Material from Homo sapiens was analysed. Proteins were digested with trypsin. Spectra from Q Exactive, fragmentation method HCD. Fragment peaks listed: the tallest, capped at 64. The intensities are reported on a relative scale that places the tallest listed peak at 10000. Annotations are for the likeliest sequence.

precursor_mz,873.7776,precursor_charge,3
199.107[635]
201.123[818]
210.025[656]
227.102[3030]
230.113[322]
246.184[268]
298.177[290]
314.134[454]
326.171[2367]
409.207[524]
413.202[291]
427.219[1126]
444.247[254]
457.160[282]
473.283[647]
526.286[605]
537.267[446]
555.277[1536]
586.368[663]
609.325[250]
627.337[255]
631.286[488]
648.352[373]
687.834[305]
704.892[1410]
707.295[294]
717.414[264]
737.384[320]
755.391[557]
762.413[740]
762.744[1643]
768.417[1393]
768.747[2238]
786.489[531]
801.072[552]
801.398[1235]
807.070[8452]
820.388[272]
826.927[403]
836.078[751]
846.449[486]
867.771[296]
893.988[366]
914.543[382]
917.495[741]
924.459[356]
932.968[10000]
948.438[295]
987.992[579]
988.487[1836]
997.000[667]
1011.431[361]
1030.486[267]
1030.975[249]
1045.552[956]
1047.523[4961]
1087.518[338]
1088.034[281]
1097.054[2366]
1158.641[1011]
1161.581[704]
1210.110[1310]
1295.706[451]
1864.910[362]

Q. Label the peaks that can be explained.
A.
y2	246.184
y6	717.414
y7	846.449
y8	917.495
y9	1045.552
y10	1158.641
y11	1295.706
y11^2+	648.352
y12^2+	704.892
y13^2+	762.413
y14^2+	826.927
y16	1864.910
y16^2+	932.968
y17^2+	997.000
y18^2+	1047.523
y19^2+	1097.054
y20^2+	1161.581
y21^2+	1210.110
y21^3+	807.070
y22^3+	836.078
b2	201.123
b3	298.177
b4	427.219
b5	526.286
b6	627.337
b7	755.391
y16-NH3^2+	924.459
y17-H2O^2+	987.992
y17-NH3^2+	988.487
y19-H2O^2+	1088.034
b4-H2O	409.207
b6-H2O	609.325
b7-H2O	737.384
precursor-H2O^3+	867.771
internal-PE-CO	199.107
internal-PE	227.102
internal-TQ	230.113
internal-SPE	314.134
internal-PEV	326.171
internal-SPEV	413.202
internal-PDED	457.160
internal-PEVTQ	555.277
internal-PDEDLH	707.295

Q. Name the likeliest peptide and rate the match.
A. LSPEVTQPDEDLHLQAEETQLVK (confidence 0.99)